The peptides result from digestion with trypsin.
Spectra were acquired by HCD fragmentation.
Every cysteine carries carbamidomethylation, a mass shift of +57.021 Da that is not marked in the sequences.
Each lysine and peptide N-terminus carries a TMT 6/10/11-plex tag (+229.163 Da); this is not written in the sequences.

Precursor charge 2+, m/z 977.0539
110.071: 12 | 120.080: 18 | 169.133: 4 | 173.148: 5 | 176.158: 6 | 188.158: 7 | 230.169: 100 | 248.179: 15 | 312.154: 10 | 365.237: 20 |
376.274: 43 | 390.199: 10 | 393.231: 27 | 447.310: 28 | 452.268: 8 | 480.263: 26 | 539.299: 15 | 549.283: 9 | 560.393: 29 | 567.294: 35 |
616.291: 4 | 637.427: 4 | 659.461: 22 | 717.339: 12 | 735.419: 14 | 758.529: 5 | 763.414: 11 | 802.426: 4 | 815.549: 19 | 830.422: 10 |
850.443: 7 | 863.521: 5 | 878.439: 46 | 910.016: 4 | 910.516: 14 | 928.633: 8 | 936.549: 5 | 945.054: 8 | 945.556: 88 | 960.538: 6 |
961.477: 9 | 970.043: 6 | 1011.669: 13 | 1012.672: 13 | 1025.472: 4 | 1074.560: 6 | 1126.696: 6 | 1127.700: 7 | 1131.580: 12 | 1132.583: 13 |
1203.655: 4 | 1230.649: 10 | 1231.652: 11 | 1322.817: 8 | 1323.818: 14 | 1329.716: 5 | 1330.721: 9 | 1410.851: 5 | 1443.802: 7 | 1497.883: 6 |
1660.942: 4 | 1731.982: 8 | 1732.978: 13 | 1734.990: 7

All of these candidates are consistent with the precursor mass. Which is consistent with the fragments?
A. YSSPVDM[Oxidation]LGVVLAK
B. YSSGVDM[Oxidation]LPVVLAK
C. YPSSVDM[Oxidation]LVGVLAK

A.

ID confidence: 0.99
Annotated peaks:
* 230.169 = intact tag
* 312.154 = PVD internal
* 365.237 = a1
* 376.274 = y1
* 393.231 = b1
* 447.310 = y2
* 452.268 = a2
* 480.263 = b2
* 539.299 = a3
* 549.283 = b3-H2O
* 560.393 = y3
* 567.294 = b3
* 659.461 = y4
* 735.419 = a5
* 758.529 = y5
* 763.414 = b5
* 815.549 = y6
* 850.443 = a6
* 878.439 = b6
* 928.633 = y7
* 945.054 = precursor-CH4SO++
* 961.477 = b7-CH4SO
* 1011.669 = y8-CH4SO
* 1012.672 = y8-CH4SO isotope
* 1025.472 = b7
* 1074.560 = b8-CH4SO
* 1126.696 = y9-CH4SO
* 1127.700 = y9-CH4SO isotope
* 1131.580 = b9-CH4SO
* 1132.583 = b9-CH4SO isotope
* 1230.649 = b10-CH4SO
* 1231.652 = b10-CH4SO isotope
* 1322.817 = y11-CH4SO
* 1329.716 = b11-CH4SO